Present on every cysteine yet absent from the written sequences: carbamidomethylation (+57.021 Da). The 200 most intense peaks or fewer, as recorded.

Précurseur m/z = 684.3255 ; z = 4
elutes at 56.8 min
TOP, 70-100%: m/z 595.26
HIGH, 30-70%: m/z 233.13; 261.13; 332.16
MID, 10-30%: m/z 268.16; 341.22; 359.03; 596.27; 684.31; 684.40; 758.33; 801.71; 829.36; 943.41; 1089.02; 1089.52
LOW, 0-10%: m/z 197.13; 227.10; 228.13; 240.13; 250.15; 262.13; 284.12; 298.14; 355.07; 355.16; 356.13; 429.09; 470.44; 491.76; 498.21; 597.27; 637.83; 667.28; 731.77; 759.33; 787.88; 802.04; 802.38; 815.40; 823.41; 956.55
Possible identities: {"M[+15.9949]LAPEGALNIHEK[+114.0429]AWNAYPYCR": "fairly high"}
Modified residues: oxidation on M1 and a diglycine remnant of ubiquitin on K13
Chemical formula: C121H180N34O35S2
Monoisotopic mass: 2733.2792 Da
Bond coverage: 8 of 21
Stretches of unproven order: M1-L2, P4-E5, G6-W15, Y20-R22
Marked peaks:
498.21	y3+
595.26	y4+
298.14	y4++
758.33	y5+
829.36	y6+
943.41	y7+
1089.02	y17++
801.71	y19+++
261.13	b2+
332.16	b3+
197.13	b2-CH4SO+
268.16	b3-CH4SO+
233.13	a2+
227.10	internal PE
228.13	internal LN
284.12	internal PEG
341.22	internal LNI
355.16	internal APEG
262.13	b2+ 13C
596.27	y4+ 13C
597.27	y4+ 13C2
759.33	y5+ 13C
802.04	y19+++ 13C
802.38	y19+++ 13C2
1089.52	y17++ 13C

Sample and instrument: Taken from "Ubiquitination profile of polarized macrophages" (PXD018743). The origin of the sample is Mus musculus. Sample conditions: material: macrophages; treatment: vehicle (PBS); extract: K-ε-GG ubiquitin remnant peptide enrichment. Proteins were subjected to digestion with trypsin. The instrument was Q Exactive, and the fragmentation method was HCD.